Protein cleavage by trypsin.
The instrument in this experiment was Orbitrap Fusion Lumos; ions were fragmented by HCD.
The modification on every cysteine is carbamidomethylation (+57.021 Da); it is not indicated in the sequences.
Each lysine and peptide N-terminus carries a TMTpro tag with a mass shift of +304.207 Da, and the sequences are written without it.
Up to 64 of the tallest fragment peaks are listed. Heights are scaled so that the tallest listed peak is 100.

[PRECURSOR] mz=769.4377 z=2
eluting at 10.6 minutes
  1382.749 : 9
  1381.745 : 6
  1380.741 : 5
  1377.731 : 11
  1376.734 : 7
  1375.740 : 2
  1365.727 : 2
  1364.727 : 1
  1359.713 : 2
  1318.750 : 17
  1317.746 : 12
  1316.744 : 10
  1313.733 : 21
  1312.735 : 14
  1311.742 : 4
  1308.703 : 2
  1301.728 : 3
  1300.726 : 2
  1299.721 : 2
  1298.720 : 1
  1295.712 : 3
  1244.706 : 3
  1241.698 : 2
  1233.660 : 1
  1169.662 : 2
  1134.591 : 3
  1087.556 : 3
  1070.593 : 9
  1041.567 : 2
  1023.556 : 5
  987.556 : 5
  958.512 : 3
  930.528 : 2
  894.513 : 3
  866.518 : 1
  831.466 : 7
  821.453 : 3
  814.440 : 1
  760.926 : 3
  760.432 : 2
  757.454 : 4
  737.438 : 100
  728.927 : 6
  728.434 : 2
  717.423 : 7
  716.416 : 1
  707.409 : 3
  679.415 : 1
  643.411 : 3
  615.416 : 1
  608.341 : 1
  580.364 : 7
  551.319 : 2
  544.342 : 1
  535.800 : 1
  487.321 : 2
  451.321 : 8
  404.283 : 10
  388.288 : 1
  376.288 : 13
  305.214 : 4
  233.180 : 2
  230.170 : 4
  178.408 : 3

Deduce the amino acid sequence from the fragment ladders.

For precursor m/z 769.4377 and charge 2+: neutral mass 1536.861 Da.

For the y series, read from the C-terminus and start from water plus a proton (19.018):
y1 451.321: +432.303 = K(+304.21)
y2 580.364: +129.043 = E
y3 717.423: +137.059 = H
y4 831.466: +114.043 = N
y5 930.528: +99.062 = V
y6 987.556: +57.028 = G
y7 1134.591: +147.035 = M(+15.99)
The whole peptide (MH+) lies 403.28 above the last y ion, matching V with the terminal +304.21

With a proton (1.007) as the starting point, the b ladder from the N-terminus reads:
b1 404.283: +403.276 = V with the terminal +304.21
b2 551.319: +147.036 = M(+15.99)
b3 608.341: +57.022 = G
b4 707.409: +99.068 = V
b5 821.453: +114.044 = N
b6 958.512: +137.059 = H
b7 1087.556: +129.044 = E
Spacing between the final b ion and MH+ minus water: 432.30 = K(+304.21)

Sequence matched: VM[+15.9949]GVNHEK (theoretical mass 1536.858 Da).

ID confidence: confident, 99%
Peak annotations: intact tag (305.21) | a1 (376.29) | b1 (404.28) | y1 (451.32) | b2-64 (487.32) | b3-64 (544.34) | b2 (551.32) | y2 (580.36) | b3 (608.34) | b4-64 (643.41) | a4 (679.42) | b4 (707.41) | y3 (717.42) | parent-64^2 (737.44) | b5-64 (757.45) | parent-18^2 (760.43) | parent-17^2 (760.93) | y4-17 (814.44) | b5 (821.45) | y4 (831.47) | b6-64 (894.51) | y5 (930.53) | b6 (958.51) | y6 (987.56) | b7-64 (1023.56) | y7-64 (1070.59) | b7 (1087.56) | y7 (1134.59)